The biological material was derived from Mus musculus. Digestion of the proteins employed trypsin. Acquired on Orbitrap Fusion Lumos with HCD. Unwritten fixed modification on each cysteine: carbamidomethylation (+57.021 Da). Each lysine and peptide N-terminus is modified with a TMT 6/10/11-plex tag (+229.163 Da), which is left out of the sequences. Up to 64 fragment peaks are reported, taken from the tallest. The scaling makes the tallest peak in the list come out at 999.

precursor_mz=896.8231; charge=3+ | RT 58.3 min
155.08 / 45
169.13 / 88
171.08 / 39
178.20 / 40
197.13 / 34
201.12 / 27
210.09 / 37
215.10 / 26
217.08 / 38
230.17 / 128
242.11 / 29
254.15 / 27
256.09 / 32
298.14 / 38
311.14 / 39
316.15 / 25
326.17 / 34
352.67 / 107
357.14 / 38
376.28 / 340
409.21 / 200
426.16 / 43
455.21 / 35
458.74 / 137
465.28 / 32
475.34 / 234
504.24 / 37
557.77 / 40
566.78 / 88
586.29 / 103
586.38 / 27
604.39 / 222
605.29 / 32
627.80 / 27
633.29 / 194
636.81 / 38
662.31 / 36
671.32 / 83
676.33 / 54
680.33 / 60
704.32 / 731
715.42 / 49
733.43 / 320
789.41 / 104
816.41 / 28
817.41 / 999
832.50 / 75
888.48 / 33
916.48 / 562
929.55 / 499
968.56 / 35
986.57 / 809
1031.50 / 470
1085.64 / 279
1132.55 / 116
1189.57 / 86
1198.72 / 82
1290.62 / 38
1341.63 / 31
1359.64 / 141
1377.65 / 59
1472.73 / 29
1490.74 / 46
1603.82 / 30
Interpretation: GGCEAIVDTGTSLLVGPVEEVK
Estimated probability: 0.99
Could also be: nothing close
Mods: only the fixed ones | Calculated monoisotopic mass: 2687.4457 Da | Error: +0.6 ppm | Matched intensity: 85% | Cleavages seen: 19 of 21 | Residues whose order the peaks leave open: G1-C3
Interpreted peaks:
155.08  internal GP
169.13  internal PV-28
197.13  internal PV
201.12  internal SL
215.10  internal VD
217.08  internal DT
230.17  cleaved tag
254.15  internal VGP
298.14  internal VDT-18
316.15  internal VDT
326.17  internal PVE
376.28  y1
455.21  internal PVEE
465.28  y6^2
475.34  y2
504.24  b3
586.38  y3-18
604.39  y3
605.29  a4
633.29  b4
676.33  a5
704.32  b5
715.42  y4-18
733.43  y4
789.41  a6
817.41  b6
832.50  y5
888.48  a7
916.48  b7
929.55  y6
968.56  y7-18
986.57  y7
1031.50  b8
1085.64  y8
1132.55  b9
1189.57  b10
1198.72  y9
1290.62  b11
1359.64  b12-18
1377.65  b12
1472.73  b13-18
1490.74  b13
1603.82  b14